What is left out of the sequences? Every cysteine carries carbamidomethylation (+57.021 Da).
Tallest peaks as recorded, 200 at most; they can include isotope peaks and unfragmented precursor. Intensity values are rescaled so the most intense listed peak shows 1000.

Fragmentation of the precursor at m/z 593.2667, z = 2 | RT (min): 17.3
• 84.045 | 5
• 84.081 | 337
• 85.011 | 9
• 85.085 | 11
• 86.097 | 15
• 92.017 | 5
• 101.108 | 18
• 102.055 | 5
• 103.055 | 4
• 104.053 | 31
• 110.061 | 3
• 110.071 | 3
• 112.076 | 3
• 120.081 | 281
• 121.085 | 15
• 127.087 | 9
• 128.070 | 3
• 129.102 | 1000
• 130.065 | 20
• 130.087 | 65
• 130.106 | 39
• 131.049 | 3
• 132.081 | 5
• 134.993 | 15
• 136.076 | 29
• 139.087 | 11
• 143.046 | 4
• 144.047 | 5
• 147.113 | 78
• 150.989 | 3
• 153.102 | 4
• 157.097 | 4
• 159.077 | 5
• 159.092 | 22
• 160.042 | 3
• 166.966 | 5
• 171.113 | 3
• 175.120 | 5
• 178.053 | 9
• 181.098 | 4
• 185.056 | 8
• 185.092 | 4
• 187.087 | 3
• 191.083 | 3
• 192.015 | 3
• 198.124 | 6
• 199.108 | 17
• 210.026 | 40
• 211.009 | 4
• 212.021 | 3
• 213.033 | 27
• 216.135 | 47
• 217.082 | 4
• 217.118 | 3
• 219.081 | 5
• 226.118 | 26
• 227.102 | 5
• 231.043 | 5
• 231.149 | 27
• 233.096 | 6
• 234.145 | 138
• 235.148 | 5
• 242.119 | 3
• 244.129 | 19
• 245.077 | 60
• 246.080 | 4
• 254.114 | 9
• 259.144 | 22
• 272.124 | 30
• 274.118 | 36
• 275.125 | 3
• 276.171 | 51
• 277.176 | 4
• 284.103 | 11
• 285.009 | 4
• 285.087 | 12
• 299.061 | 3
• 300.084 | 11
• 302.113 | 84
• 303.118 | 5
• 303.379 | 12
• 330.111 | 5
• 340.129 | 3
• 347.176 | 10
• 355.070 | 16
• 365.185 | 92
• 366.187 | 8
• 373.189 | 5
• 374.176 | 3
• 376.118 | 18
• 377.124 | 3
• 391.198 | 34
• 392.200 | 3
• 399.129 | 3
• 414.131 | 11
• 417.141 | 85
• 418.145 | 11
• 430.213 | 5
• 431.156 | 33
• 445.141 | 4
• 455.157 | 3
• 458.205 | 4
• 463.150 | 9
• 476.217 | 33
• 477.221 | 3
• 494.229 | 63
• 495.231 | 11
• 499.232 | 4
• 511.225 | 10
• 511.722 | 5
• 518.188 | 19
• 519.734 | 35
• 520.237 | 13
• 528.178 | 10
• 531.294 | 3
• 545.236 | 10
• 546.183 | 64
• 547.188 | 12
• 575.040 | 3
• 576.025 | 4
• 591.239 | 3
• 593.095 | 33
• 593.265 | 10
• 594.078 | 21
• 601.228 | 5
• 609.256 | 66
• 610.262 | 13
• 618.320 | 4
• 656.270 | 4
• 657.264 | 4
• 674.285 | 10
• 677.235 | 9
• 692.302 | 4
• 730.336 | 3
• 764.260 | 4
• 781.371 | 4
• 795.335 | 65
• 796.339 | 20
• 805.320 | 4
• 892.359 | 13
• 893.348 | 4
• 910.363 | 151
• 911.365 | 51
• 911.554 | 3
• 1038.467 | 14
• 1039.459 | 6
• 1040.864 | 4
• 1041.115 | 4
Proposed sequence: FKDWDEMSK [99%]
Modifications: none
Formula: C53H76N12O17S
Calculated monoisotopic mass: 1184.5172 Da
Mass error: +1.4 ppm
Share of listed intensity explained: 77%
Cleavages seen: 8 of 8
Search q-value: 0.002
Specificity: one end was not made by the enzyme
Peaks accounted for: 84.045 -> immonium E-H2O, 84.081 -> immonium K-NH3, 85.085 -> immonium K-NH3 isotope, 101.108 -> immonium K, 102.055 -> immonium E, 104.053 -> immonium M, 120.081 -> immonium F, 121.085 -> immonium F isotope, 129.102 -> y1-H2O, 130.087 -> y1-NH3, 130.106 -> y1-H2O isotope, 147.113 -> y1, 159.092 -> immonium W, 216.135 -> y2-H2O, 217.118 -> y2-NH3, 234.145 -> y2, 235.148 -> y2 isotope, 259.144 -> b2-NH3, 276.171 -> b2, 277.176 -> b2 isotope, 347.176 -> y3-H2O, 365.185 -> y3, 366.187 -> y3 isotope, 373.189 -> b3-H2O, 374.176 -> b3-NH3, 376.118 -> DEM internal, 377.124 -> DEM internal isotope, 391.198 -> b3, 392.200 -> b3 isotope, 417.141 -> DWD internal, 418.145 -> DWD internal isotope, 431.156 -> WDE internal, 463.150 -> DEMS internal, 476.217 -> y4-H2O, 477.221 -> y4-H2O isotope, 494.229 -> y4, 495.231 -> y4 isotope, 519.734 -> y8(2+), 520.237 -> y8(2+) isotope, 545.236 -> KDWD internal, 546.183 -> DWDE internal, 547.188 -> DWDE internal isotope, 591.239 -> y5-H2O, 593.265 -> precursor(2+), 609.256 -> y5, 610.262 -> y5 isotope, 692.302 -> b5, 795.335 -> y6, 796.339 -> y6 isotope, 892.359 -> y7-H2O, 910.363 -> y7, 911.365 -> y7 isotope, 1038.467 -> y8

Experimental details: Digestion protease: trypsin. Peptides were fragmented with HCD and the spectra were recorded on Q Exactive HF.